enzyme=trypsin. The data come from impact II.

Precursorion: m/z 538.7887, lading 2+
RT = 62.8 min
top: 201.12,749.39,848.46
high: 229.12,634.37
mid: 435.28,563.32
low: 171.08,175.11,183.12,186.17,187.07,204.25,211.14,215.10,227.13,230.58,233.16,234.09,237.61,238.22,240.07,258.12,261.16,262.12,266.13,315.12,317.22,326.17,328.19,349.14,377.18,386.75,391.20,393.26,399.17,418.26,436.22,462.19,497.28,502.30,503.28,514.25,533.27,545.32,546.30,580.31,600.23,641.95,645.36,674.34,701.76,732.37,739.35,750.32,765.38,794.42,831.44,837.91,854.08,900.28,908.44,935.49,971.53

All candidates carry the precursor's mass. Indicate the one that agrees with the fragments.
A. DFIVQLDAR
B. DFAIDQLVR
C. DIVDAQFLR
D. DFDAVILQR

Result: C, DIVDAQFLR.

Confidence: very high, 99%
Fragment ions: 435.28 y_3, 563.32 y_4, 634.37 y_5, 749.39 y_6, 848.46 y_7, 229.12 b_2, 328.19 b_3, 514.25 b_5, 545.32 y_4-18, 546.30 y_4-17, 732.37 y_6-17, 831.44 y_7-17, 201.12 a_2, 187.07 DA internal, 233.16 FL-28 internal, 261.16 FL internal